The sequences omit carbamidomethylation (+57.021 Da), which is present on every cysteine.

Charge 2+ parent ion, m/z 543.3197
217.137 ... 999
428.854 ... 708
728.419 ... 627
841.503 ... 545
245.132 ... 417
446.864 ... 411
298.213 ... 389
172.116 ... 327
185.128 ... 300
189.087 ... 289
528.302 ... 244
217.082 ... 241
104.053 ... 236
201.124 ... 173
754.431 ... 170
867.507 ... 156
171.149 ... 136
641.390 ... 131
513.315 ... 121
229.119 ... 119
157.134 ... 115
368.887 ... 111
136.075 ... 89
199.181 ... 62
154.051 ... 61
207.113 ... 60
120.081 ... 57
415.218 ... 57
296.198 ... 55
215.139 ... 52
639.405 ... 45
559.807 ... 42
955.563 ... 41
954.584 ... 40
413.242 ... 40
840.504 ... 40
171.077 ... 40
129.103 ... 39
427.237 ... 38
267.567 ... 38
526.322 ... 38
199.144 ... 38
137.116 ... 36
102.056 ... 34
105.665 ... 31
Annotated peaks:
- imm E, 102.06
- imm M, 104.05
- y1+, 185.13
- internal IS, 201.12
- internal LT, 215.14
- a2+, 217.14
- b2+, 245.13
- y3+, 415.22
- b4-H2O+, 427.24
- y4+, 528.30
- y5+, 641.39
- y6+, 728.42
- y7+, 841.50
- y8+, 954.58
Likeliest peptide: MLISILTER(+10) [confident, 99%]
Modified residues: a heavy SILAC label on R9; Calculated monoisotopic mass: 1084.6190 Da; Error: +5.4 ppm; Cleavages seen: 7 of 8; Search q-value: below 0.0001; Source protein: Annexin A3 (ANXA3, P12429); Position in protein: 40-48; Observed mass: 1084.625 Da; Residues whose order the peaks leave open: T7-E8

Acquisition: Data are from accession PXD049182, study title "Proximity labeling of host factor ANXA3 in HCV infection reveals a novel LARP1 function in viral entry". Experimental condition: organism: Homo sapiens; hepatitis C virus; strain: Huh7.5; material: cell lysate streptavidin pull-down; extract: biotinylated proteins, streptavidin enrichment, in-gel trypsin digest. Digested with trypsin. Instrument used: Q Exactive. Fragmentation used: HCD.